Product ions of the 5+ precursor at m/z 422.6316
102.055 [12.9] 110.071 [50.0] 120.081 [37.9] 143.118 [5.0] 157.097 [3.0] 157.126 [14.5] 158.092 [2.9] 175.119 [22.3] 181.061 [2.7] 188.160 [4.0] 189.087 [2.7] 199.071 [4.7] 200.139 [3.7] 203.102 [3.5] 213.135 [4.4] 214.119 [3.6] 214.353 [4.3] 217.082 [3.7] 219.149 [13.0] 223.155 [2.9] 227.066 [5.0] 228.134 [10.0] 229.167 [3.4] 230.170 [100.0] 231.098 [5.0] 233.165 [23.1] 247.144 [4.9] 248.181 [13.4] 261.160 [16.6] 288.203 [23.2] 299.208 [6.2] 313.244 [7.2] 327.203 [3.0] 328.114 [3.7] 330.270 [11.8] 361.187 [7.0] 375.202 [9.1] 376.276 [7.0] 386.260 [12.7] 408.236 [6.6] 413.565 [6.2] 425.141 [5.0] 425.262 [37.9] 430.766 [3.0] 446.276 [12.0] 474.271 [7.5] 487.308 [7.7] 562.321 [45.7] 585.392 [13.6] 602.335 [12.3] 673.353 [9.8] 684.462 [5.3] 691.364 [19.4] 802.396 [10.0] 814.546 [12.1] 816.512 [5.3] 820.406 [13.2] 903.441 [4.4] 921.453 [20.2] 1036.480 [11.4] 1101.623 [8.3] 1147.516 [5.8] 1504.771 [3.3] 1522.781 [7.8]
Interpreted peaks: 102.055 (Imm-E); 110.071 (Imm-H); 120.081 (Imm-F); 157.097 (internal-VG); 158.092 (y(1)-NH3); 175.119 (y(1)); 189.087 (internal-DT-CO); 199.071 (internal-DT-H2O); 203.102 (internal-TE-CO); 213.135 (y(3)^2); 214.119 (internal-VGG); 217.082 (internal-DT); 219.149 (internal-FV-CO); 228.134 (internal-GGI); 230.170 (cleaved tag); 231.098 (internal-TE); 233.165 (a(2)); 247.144 (internal-FV); 261.160 (b(2)); 288.203 (y(2)); 327.203 (internal-VGGI); 361.187 (internal-FVGG); 408.236 (y(3)-NH3); 425.262 (y(3)); 446.276 (a(5)); 474.271 (b(5)); 487.308 (internal-K[TMT6plex]E); 562.321 (y(4)); 585.392 (internal-GGIK[TMT6plex]); 602.335 (internal-K[TMT6plex]ED); 673.353 (y(5)-H2O); 691.364 (y(5)); 802.396 (y(6)-H2O); 820.406 (y(6)); 903.441 (y(7)-H2O); 921.453 (y(7)); 1036.480 (y(8)); 1147.516 (y(9)-H2O); 1504.771 (y(10)-H2O); 1522.781 (y(10))
Matches: {"IFVGGIK[TMT6plex]EDTEEHHLR": "50%", "LFVGGIK[TMT6plex]EDTEEHHLR": "50%"}

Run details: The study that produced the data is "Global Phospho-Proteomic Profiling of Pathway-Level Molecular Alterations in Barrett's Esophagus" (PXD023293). Taxon: Homo sapiens. The sample: material: esophageal biopsy; multiplexed: Barrett's esophagus, paired adjacent normal and non-Barrett's control biopsies. The digestion used trypsin. The instrument in this experiment was Q Exactive HF-X. Fragment peaks have been charge-reduced to 1+ wherever their charge could be determined.